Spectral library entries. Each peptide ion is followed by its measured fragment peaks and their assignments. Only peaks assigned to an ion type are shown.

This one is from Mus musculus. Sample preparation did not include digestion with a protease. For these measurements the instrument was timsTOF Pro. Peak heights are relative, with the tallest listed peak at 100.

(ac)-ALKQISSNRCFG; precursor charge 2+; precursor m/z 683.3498
355.238 2 b3
465.279 4 b4-H2O
466.273 1 b4-NH3
482.210 2 y4
483.291 9 b4
596.254 3 y5
596.377 3 b5
674.357 6 parent-H2O^2
770.317 42 y7
883.409 32 y8
994.430 7 y9-NH3
1011.458 57 y9
1139.557 23 y10
1143.576 2 b10
1252.644 6 y11
1290.652 5 b11
1365.682 100 parent
Est. probability: 99%